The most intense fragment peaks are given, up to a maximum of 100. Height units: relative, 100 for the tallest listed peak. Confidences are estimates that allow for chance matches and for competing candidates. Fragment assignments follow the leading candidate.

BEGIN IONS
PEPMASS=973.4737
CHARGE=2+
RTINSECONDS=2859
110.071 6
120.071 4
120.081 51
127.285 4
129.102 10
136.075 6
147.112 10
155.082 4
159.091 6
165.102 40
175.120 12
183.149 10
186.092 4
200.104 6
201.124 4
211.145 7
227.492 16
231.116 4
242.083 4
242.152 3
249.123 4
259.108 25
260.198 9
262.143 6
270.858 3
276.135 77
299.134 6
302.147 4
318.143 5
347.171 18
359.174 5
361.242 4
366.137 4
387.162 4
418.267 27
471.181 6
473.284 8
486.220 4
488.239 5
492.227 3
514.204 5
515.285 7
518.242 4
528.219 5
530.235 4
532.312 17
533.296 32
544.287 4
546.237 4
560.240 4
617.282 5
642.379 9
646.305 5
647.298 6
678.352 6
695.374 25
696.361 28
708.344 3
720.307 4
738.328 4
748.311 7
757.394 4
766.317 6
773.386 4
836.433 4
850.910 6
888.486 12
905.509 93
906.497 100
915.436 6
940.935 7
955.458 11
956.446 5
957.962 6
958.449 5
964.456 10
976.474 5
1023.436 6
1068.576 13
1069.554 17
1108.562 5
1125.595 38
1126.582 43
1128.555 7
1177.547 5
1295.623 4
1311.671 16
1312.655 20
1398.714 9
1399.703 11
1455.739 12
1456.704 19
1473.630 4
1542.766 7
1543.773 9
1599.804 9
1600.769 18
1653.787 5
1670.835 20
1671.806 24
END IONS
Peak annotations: 147.112 is y1, 260.198 is y2, 361.242 is y3, 418.267 is y4, 532.312 is y5, 695.374 is y6, 905.509 is y8, 1068.576 is y9, 1125.595 is y10, 1311.671 is y11, 1398.714 is y12, 1455.739 is y13, 1542.766 is y14, 1599.804 is y15, 1670.835 is y16, 276.135 is b2, 347.171 is b3, 129.102 is y1-H2O, 515.285 is y5-NH3, 678.352 is y6-NH3, 888.486 is y8-NH3, 1108.562 is y10-NH3, 1653.787 is y16-NH3, 259.108 is b2-NH3, 387.162 is b4-NH3, 530.235 is b6-H2O, 1023.436 is b10-H2O, 964.456 is precursor-H2O++, 183.149 is int(PI-CO), 200.104 is int(QA), 211.145 is int(PI), 318.143 is int(GYP), 120.081 is imm(F), 136.075 is imm(Y), 159.091 is imm(W), 1543.773 is y14 isotope
Interpretation: FQAGSGSWGYPIYNGTLK
Chance of being right: 99%
Mods: none | Elemental formula: C91H128N22O26 | Backbone bonds with an ion: 15 of 17 | Measured neutral mass: 1944.933 Da | Stretches of unproven order: F1-Q2, P11-I12

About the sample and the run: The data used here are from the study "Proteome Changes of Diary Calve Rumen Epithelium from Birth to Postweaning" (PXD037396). The analysed material came from Bos taurus. Sample conditions: strain: Holstein; material: rumen epithelium. The peptides result from digestion with trypsin. Which instrument and fragmentation? Q Exactive HF and HCD.